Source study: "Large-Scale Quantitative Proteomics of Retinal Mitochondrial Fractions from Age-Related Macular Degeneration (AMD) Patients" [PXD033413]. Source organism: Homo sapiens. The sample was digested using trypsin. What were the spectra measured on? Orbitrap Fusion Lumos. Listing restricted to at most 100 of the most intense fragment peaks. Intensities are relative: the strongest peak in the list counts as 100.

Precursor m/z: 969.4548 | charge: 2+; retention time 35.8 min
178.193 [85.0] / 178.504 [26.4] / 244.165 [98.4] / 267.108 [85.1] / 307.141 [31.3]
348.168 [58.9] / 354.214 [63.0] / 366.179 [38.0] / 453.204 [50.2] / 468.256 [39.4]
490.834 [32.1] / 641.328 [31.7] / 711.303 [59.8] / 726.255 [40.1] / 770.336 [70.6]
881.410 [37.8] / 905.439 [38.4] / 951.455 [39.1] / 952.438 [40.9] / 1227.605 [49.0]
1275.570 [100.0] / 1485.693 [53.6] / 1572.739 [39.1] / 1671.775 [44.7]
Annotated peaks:
307.141	y2 +C[+57.0215]K
711.303	y6
881.410	y8 +AV
1275.570	y11 +PC[+57.0215]H
1485.693	y13 +PL
1572.739	y14 +S
1671.775	y15 +V
267.108	b2 +HE
366.179	b3 +V
453.204	b4 +S
1227.605	b11
348.168	b3-H2O
Proposed sequence: HEVSPLPC[+57.0215]HAVGPYSC[+57.0215]K (very likely, 90%)
Modifications: carbamidomethylation on C8 and carbamidomethylation on C16; Chemical formula: C84H128N24O25S2; Intensity explained: 52%; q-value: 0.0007; From protein: NF-X1-type zinc finger protein NFXL1 (NFXL1, Q6ZNB6); Residues: 645-661; Organism: Homo sapiens; Observed mass: 1936.895 Da; Order not fixed by the main ion series: H1-E2, P5-L6, P7-H9, A10-V11, G12-S15, C16-K17